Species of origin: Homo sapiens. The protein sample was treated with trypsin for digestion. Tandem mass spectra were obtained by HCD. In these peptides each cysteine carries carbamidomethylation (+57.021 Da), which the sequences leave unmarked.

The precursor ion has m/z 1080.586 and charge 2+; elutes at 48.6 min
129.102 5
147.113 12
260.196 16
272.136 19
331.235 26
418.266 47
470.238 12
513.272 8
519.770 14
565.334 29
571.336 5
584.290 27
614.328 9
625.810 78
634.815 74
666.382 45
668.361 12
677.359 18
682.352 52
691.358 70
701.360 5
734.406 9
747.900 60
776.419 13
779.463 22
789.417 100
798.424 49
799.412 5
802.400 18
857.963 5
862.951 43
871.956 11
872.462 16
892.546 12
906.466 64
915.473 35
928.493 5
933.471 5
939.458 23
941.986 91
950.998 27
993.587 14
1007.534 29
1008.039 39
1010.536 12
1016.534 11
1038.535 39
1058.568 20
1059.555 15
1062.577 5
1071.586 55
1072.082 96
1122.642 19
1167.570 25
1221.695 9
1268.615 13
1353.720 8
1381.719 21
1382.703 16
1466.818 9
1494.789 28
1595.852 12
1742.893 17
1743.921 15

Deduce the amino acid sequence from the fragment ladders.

Taking the precursor at m/z 1080.586 with its charge of 2+, we get a neutral mass of 2159.157 Da.

y series, C-terminal end first, starting from the mass of water plus a proton (19.018):
y1 147.113: +128.095 = K
y2 260.196: +113.083 = L/I
y3 331.235: +71.039 = A
y4 418.266: +87.031 = S
y5 565.334: +147.068 = F
y6 666.382: +101.048 = T
y7 779.463: +113.081 = L/I
y8 892.546: +113.083 = L/I
y9 993.587: +101.041 = T
y10 1122.642: +129.055 = E
y11 1221.695: +99.053 = V
MH+ minus the last y ion: 938.47 = an unread stretch

b-ion ladder, read starting at the N-terminus, from a single proton (1.007):
b2 272.136: +271.129 = tentatively D + R, order unknown
b4 513.272: +241.136 = tentatively L/I + Q, order unknown
b5 614.328: +101.056 = T
b6 701.360: +87.032 = S
b7 802.400: +101.040 = T
b8 939.458: +137.058 = H
b9 1038.535: +99.077 = V
b10 1167.570: +129.035 = E
b11 1268.615: +101.045 = T
b13 1494.789: +226.174 = tentatively L/I + L/I
b14 1595.852: +101.063 = T

Together the steps give (271.129 Da)(241.136 Da)TSTHVETLLTFSALK, with each open stretch written as its mass. Mass does not tell L from I, so L stands for either.

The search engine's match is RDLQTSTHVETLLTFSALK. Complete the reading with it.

271.129: RD, 271.128 by calculation
241.136: LQ, 241.143 by calculation
The peptide's calculated mass is 2159.159 Da.

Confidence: 99%
Marked peaks: y1-H2O+ (129.102); y1+ (147.113); y2+ (260.196); b2+ (272.136); y3+ (331.235); y4+ (418.266); b4+ (513.272); b9++ (519.770); y5+ (565.334); b10++ (584.290); b5+ (614.328); b11-H2O++ (625.810); b11++ (634.815); y6+ (666.382); b12-H2O++ (682.352); b12++ (691.358); b6+ (701.360); b13++ (747.900); y7+ (779.463); b14-H2O++ (789.417); b14++ (798.424); b7+ (802.400); b15-H2O++ (862.951); b15++ (871.956); b15++ isotope (872.462); y8+ (892.546); b16-H2O++ (906.466); b16++ (915.473); b8+ (939.458); b17-H2O++ (941.986); b17++ (950.998); y9+ (993.587); b18++ (1007.534); b18++ isotope (1008.039); a9+ (1010.536); b9+ (1038.535); parent-H2O++ (1071.586); parent-NH3++ (1072.082); y10+ (1122.642); b10+ (1167.570); y11+ (1221.695); b11+ (1268.615); a12+ (1353.720); b12+ (1381.719); b13+ (1494.789); b14+ (1595.852); b15+ (1742.893)